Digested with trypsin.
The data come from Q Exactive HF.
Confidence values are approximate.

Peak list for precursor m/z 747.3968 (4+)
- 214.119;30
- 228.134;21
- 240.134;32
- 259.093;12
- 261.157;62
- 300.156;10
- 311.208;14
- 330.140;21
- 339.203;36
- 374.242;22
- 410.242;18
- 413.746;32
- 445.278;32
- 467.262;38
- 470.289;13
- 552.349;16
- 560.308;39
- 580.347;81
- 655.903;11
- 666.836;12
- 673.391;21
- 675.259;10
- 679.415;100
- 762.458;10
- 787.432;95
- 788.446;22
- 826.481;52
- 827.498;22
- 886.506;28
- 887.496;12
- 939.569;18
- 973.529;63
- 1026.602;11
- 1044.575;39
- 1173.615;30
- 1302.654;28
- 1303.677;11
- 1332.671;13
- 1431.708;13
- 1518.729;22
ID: TVPAAVAGIVFLSGGQSEEEASVNLDAINK
Estimated probability: 90%
Explained intensity: 63% | Bonds covered: 14 of 29 | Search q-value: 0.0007 | Measured neutral mass: 2985.558 Da | Order taken from the database: T1-F11, L12-Q16, N29-K30
Interpreted peaks:
214.119  internal VN
228.134  internal NL
240.134  internal PAA
259.093  internal EE
261.157  y2
300.156  internal LDA
330.140  internal SGGQ
339.203  internal VPAA
374.242  y3
410.242  internal PAAVA
445.278  y4
467.262  internal PAAVAG
560.308  y5
673.391  y6
762.458  b9-H2O
787.432  y7
886.506  y8
973.529  y9
1026.602  b11
1044.575  y10
1173.615  y11
1302.654  y12
1431.708  y13
1518.729  y14